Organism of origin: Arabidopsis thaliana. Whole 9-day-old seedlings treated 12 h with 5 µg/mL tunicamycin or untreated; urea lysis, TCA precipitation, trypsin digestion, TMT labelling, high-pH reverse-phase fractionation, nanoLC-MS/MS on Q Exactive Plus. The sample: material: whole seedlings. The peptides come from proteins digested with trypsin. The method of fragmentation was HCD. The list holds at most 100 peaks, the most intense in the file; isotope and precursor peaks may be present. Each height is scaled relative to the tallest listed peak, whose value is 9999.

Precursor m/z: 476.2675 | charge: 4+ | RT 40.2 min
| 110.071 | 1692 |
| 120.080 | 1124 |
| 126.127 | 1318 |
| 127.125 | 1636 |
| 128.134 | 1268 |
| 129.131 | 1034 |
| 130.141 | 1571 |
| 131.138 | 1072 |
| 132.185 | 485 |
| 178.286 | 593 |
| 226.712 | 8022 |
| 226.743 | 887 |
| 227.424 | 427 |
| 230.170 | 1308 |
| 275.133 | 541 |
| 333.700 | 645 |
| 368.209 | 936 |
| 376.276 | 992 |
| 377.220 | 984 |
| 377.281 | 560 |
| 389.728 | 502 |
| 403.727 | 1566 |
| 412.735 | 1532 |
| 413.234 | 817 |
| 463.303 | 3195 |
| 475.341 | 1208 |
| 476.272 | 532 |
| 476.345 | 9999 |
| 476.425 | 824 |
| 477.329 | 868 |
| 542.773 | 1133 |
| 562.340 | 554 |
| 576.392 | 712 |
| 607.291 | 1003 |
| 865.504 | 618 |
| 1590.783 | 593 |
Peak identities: 376.276 is y1 | 463.303 is y2 | 576.392 is y3 | 333.700 is b3++ | 377.220 is b4++ | 412.735 is b5++ | 542.773 is b7++ | 607.291 is b8++ | 368.209 is b4-H2O++ | 403.727 is b5-H2O++ | 476.272 is prec++++ | 110.071 is immonium H | 230.170 is cleaved tag | 126.127 is reporter | 127.125 is reporter | 128.134 is reporter | 129.131 is reporter | 130.141 is reporter | 131.138 is reporter | 377.281 is y1 M+1 | 413.234 is b5++ M+1
Leading candidate: (tmt)-IWHSAMEELLSK(tmt)
Estimated confidence: 0.99
Mods: a TMT 6/10/11-plex tag on the N-terminus and a TMT 6/10/11-plex tag on K12
Elemental formula: C81[13C]8H142N18[15N]2O23S
Precursor mass error: -4.1 ppm
Bonds covered: 8 of 11
Precursor neutral mass: 1901.041 Da
Residues the ladder does not order: I1-H3, M6-E7